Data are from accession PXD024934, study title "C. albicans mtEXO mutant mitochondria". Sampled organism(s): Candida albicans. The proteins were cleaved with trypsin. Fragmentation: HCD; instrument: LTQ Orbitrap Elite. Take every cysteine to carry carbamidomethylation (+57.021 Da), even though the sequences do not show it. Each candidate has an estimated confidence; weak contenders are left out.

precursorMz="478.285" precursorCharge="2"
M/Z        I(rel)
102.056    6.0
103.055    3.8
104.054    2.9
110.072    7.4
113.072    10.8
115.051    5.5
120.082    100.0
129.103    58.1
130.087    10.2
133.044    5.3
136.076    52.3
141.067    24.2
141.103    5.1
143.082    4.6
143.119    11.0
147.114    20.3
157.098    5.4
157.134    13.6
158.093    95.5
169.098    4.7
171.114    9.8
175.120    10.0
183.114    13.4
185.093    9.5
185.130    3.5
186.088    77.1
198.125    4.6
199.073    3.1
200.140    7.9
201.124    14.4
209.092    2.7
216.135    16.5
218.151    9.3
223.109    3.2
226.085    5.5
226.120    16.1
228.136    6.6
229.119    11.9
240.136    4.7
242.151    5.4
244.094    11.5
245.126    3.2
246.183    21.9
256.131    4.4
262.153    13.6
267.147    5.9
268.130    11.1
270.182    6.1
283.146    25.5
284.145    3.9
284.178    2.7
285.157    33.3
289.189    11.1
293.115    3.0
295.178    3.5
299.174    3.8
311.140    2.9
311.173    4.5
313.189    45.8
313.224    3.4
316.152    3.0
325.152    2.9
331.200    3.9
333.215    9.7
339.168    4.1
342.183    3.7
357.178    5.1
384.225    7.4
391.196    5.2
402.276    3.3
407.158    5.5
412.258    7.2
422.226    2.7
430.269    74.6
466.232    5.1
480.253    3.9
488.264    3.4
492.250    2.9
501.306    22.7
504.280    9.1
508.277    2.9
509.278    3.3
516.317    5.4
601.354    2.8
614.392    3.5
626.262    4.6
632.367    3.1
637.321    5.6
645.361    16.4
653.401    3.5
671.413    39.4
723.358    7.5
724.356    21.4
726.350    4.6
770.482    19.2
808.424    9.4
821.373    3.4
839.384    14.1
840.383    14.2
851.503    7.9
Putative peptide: NAVGLAPSKV (confidence 0.99)
Formula: C42H74N12O13; Calculated mass: 954.5498 Da; Explained intensity: 40%; Cleavages seen: 7 of 9; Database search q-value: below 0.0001; Source protein: Aspartate protease (APR1, Q59U59); Location: 410-419; Protein's organism: Candida albicans; Neutral mass: 954.555 Da
Explained peaks: {"158.09": "a2", "186.09": "b2", "228.14": "internal AVG", "242.15": "y5-H2O²⁺", "246.18": "y2", "256.13": "internal APS", "267.15": "b3-H2O", "268.13": "b3-NH3", "270.18": "internal VGL", "285.16": "b3", "295.18": "internal PSK-H2O", "313.19": "internal PSK", "325.15": "b4-NH3", "333.22": "y3", "342.18": "b4", "384.23": "internal APSK", "412.26": "y4-H2O", "430.27": "y4", "501.31": "y5", "509.28": "b6-NH3", "614.39": "y6", "653.40": "y7-H2O", "671.41": "y7", "770.48": "y8"}